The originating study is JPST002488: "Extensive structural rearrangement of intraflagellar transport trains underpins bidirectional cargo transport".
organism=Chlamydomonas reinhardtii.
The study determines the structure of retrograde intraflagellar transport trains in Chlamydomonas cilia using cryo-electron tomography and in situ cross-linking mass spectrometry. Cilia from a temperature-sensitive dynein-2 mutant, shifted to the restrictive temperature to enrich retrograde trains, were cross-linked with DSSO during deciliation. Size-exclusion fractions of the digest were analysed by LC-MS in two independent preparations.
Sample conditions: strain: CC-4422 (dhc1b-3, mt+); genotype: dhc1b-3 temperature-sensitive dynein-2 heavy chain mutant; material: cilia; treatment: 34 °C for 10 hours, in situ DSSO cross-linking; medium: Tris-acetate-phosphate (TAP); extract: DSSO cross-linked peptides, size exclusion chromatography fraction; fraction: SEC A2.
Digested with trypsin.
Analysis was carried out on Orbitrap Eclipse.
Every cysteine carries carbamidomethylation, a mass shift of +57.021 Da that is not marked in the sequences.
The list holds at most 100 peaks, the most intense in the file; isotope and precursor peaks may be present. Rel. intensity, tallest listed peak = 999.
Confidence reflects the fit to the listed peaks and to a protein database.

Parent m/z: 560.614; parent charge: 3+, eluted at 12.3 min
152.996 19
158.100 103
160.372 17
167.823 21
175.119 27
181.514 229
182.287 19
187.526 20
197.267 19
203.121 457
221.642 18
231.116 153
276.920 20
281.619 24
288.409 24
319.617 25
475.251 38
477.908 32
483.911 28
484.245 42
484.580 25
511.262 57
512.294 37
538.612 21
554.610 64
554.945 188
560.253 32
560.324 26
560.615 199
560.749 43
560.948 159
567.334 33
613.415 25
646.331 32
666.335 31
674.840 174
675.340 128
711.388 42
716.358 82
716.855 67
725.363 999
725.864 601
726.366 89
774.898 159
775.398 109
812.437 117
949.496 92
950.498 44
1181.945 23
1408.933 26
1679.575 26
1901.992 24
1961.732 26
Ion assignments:
* 175.119 = y1 +R
* 512.294 = y4 +HIS
* 711.388 = y6 +AQ
* 812.437 = y7 +T
* 949.496 = y8 +H
* 475.251 = y8^2
* 646.331 = y11^2 +DNI
* 674.840 = y12^2 +G
* 725.363 = y13^2 +T
* 483.911 = y13^3
* 774.898 = y14^2 +V
* 231.116 = b2 +MV
* 716.358 = y13-H2O^2
* 203.121 = a2
* 554.610 = precursor-H2O^3
* 560.615 = precursor^3
* 484.245 = y13^3 isotope
* 484.580 = y13^3 2nd isotope
* 560.948 = precursor^3 isotope
* 675.340 = y12^2 isotope
* 716.855 = y13-H2O^2 isotope
* 725.864 = y13^2 isotope
* 726.366 = y13^2 2nd isotope
* 775.398 = y14^2 isotope
* 950.498 = y8 isotope
Putative IDs:
  MVTGDNIHTAQHISR: high
Modified residues: none
Theoretical neutral mass: 1678.8209 Da
Intensity explained: 77%
Bond coverage: 9 of 14
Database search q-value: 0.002
Protein match: Calcium-transporting ATPase (CHLRE_02g145100v5, A0A2K3E3U6)
Protein positions: 607-621
Organism: Chlamydomonas reinhardtii